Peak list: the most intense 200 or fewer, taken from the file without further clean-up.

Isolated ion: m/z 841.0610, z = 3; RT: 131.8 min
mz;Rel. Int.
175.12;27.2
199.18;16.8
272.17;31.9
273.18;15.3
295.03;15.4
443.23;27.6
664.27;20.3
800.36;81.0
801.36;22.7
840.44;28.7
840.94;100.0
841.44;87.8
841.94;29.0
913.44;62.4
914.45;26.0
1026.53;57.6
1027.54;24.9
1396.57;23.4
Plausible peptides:
  DSGM(ox)SIRFDDNAAVIINQDGNPR [good]
Matched intensity: 55%; Cleavages seen: 7 of 22; Residues the ladder does not order: D1-A13, N17-D19, G20-N21
What each peak is:
* 175.12 = y1
* 272.17 = y2
* 443.23 = y4
* 800.36 = y7
* 801.36 = y7 isotope
* 913.44 = y8
* 914.45 = y8 isotope
* 1026.53 = y9
* 1027.54 = y9 isotope
* 1396.57 = b13

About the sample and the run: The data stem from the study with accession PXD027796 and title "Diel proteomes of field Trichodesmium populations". Recorded for this sample: organism: Trichodesmium; material: colonies of mixed morphology; setting: open ocean surface, subtropical Atlantic; extract: SDS protein extract, tryptic digest. Protease for the digest: trypsin. The experiment used Q Exactive HF as its mass spectrometer.